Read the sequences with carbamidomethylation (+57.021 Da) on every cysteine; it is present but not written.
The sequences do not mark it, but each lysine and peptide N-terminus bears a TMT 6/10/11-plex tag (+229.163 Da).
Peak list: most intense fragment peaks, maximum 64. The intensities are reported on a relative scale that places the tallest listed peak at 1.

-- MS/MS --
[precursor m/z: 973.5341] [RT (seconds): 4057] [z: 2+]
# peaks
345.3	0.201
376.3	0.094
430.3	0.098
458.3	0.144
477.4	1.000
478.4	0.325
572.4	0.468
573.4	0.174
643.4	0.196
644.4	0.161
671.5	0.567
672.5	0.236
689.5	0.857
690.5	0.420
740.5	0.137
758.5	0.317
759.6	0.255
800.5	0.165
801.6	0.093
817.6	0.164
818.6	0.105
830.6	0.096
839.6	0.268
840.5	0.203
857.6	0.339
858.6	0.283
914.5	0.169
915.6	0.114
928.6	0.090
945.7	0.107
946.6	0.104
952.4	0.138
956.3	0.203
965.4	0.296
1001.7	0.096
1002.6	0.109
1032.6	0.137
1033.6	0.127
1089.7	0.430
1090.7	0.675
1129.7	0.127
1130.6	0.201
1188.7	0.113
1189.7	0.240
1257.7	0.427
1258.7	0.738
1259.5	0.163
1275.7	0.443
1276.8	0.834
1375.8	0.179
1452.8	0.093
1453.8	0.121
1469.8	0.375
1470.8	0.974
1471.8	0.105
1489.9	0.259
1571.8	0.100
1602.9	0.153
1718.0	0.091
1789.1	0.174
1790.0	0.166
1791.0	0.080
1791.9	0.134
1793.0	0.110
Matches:
#1 DINVSVGSQQPDTK [secure, 99%]
Elemental formula: C77[13C]8H142N20[15N]2O29
Monoisotopic mass: 1945.0522 Da
Precursor mass error: +0.7 ppm
Share of listed intensity explained: 58%
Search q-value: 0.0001
Protein: Lipopolysaccharide-responsive and beige-like anchor protein (LRBA, P50851)
Protein's organism: Homo sapiens
Order not fixed by the main ion series: P11-D12
Fragment matches:
b1: 345.3
y1: 376.3
a2: 430.3
b2: 458.3
y2: 477.4
y2 13C: 478.4
b3: 572.4
b3 13C: 573.4
a4: 643.4
b4: 671.5
y4: 689.5
y4 13C: 690.5
b5-H2O: 740.5
b5: 758.5
y5-NH3: 800.5
y5: 817.6
y5 13C: 818.6
b6-H2O: 839.6
b6: 857.6
b7: 914.5
b7 13C: 915.6
y6-NH3: 928.6
y6: 945.7
b8: 1001.7
y7: 1032.6
y8: 1089.7
b9: 1129.7
y9: 1188.7
b10: 1257.7
y10-NH3: 1258.7
y10-NH3 13C: 1259.5
y10: 1275.7
b12-NH3: 1452.8
b12: 1469.8

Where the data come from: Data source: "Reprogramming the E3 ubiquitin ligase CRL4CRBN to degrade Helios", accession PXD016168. Taxonomy: Homo sapiens. Cleaved with trypsin. Spectra were recorded on Orbitrap Fusion Lumos using CID fragmentation. Low-resolution MS/MS; allow 0.5 m/z on fragment masses.